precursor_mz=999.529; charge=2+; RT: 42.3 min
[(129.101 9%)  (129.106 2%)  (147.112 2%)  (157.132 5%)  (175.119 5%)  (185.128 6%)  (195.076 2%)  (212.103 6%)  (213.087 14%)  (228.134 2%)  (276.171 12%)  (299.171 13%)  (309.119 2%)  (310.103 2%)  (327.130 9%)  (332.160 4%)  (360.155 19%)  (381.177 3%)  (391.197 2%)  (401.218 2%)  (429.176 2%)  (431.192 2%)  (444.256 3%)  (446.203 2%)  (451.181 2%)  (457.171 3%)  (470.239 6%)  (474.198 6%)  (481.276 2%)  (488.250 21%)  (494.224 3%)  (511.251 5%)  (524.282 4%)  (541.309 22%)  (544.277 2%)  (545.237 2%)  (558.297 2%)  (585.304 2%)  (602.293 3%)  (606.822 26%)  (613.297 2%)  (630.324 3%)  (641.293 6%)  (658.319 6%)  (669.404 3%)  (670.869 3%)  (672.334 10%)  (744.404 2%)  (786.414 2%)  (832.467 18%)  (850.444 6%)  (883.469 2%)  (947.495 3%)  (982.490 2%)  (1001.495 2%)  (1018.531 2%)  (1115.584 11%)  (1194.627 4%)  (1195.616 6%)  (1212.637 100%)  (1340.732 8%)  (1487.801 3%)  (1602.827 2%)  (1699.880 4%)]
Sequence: ALNPDFKPPADYKPPATR
Estimated probability: 99%
Alternative assignments: none
Modified residues: none; Elemental formula: C92H140N24O26; Calculated monoisotopic mass: 1997.0371 Da; Share of listed intensity explained: 88%; Bonds covered: 14 of 17; Protein: Splicing factor 1 (SF1, Q15637); Organism: Homo sapiens; Measured neutral mass: 1997.043 Da
Explained peaks:
* 157.13 = a2
* 175.12 = y1
* 185.13 = b2
* 212.10 = internal NP
* 213.09 = internal PD
* 228.13 = internal LN
* 276.17 = internal FK
* 299.17 = b3
* 327.13 = internal NPD
* 360.16 = internal PDF
* 381.18 = internal PPAD
* 391.20 = internal DFK
* 444.26 = y4
* 474.20 = internal NPDF
* 488.25 = internal PDFK
* 494.22 = b5-NH3
* 511.25 = b5
* 524.28 = y5-NH3
* 541.31 = y5
* 558.30 = y10 2+
* 585.30 = internal PDFKP
* 606.82 = y11 2+
* 630.32 = a6
* 641.29 = b6-NH3
* 658.32 = b6
* 669.40 = y6
* 670.87 = y12 2+
* 672.33 = internal PPADYK
* 744.40 = y13 2+
* 786.41 = b7
* 832.47 = y7
* 850.44 = y15 2+
* 883.47 = b8
* 947.50 = y8
* 1018.53 = y9
* 1115.58 = y10
* 1194.63 = y11-H2O
* 1195.62 = y11-NH3
* 1212.64 = y11
* 1340.73 = y12
* 1487.80 = y13
* 1602.83 = y14
* 1699.88 = y15

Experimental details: Species sampled: Homo sapiens. Spectra were acquired by HCD fragmentation.